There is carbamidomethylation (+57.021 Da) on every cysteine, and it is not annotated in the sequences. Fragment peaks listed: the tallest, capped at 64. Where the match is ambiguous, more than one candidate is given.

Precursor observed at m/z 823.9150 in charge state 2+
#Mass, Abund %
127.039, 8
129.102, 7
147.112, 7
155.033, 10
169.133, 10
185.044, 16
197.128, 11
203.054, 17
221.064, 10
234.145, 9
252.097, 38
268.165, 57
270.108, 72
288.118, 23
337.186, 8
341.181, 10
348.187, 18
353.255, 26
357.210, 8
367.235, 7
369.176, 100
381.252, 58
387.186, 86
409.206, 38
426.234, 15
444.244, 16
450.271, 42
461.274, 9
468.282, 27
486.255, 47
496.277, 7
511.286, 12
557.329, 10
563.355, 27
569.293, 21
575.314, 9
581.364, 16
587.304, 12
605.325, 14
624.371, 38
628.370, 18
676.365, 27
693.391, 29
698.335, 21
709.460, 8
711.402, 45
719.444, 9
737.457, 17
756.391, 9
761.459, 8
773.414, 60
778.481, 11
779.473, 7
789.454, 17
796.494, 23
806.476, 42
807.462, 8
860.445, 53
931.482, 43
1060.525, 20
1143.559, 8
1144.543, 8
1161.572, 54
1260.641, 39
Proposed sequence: [Acetyl]-ASSVVTEASPTNLNSK (probable)
Modifications: acetylation on the N-terminus
Calculated monoisotopic mass: 1645.8159 Da
Mass error: -0.3 ppm
Bonds covered: 13 of 15
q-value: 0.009
Interpreted peaks: y1-H2O+ = 129.102; y1+ = 147.112; y2+ = 234.145; b3-H2O+ = 270.108; b3+ = 288.118; y3+ = 348.187; b4-H2O+ = 369.176; b4+ = 387.186; internal PTNL = 426.234; y4-NH3+ = 444.244; y4+ = 461.274; b5+ = 486.255; b6-H2O+ = 569.293; y5+ = 575.314; b6+ = 587.304; y6+ = 676.365; b7-H2O+ = 698.335; y7-NH3+ = 756.391; y7+ = 773.414; y8+ = 860.445; y9+ = 931.482; y10+ = 1060.525; y11-H2O+ = 1143.559; y11-NH3+ = 1144.543; y11+ = 1161.572; y12+ = 1260.641

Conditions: Organism: Arabidopsis thaliana. Experimental condition: strain: Col-0; genotype: wild type; material: thylakoid stroma lamellae fraction. Digestion protease: trypsin. Instrument: Q Exactive, HCD.